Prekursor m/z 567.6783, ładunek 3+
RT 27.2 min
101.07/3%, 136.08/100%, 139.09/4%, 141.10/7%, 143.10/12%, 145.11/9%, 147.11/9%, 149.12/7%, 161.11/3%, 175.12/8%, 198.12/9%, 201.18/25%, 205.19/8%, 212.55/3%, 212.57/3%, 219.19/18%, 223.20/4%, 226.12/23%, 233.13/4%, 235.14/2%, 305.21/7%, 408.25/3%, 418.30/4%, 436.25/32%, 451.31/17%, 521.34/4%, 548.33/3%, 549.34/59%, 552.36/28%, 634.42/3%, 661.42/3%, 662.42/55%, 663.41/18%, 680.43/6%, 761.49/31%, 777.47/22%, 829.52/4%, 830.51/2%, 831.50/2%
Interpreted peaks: y(1) +K(+304.21) = 451.31; y(2) +T = 552.36; y(4) +PQ = 777.47; b(1) +(+304.21)-M = 436.25; b(2) +L = 549.34; b(3) +I = 662.42; b(4) +V = 761.49; a(1) = 408.25; a(2) = 521.34; a(3) = 634.42; PQ-CO internal = 198.12; PQ internal = 226.12; Q immonium = 101.07; Y immonium = 136.08; whole tag = 305.21
Suggested sequence: (+304.21)-MLIVYPQTK(+304.21) - 99%
Precursor mass error: -1.5 ppm | Bond coverage: 7 of 8 | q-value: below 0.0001 | Stretches of unproven order: P6-Q7

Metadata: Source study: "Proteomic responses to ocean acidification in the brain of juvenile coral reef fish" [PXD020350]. Origin (species): Acanthochromis polyacanthus. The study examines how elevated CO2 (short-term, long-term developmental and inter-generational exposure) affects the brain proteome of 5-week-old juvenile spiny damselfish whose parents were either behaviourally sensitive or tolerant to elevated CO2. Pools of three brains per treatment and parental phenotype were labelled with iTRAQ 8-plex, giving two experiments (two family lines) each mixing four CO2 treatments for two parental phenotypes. Recorded for this sample: material: whole brain; time: juvenile, 5 weeks old; extract: protein, tryptic peptides, SCX fractionated; mixed channels: control and elevated CO2 (short-term, long-term, inter-generational) for sensitive and tolerant parental phenotypes. Cleaved with trypsin. MS instrument: Q Exactive HF.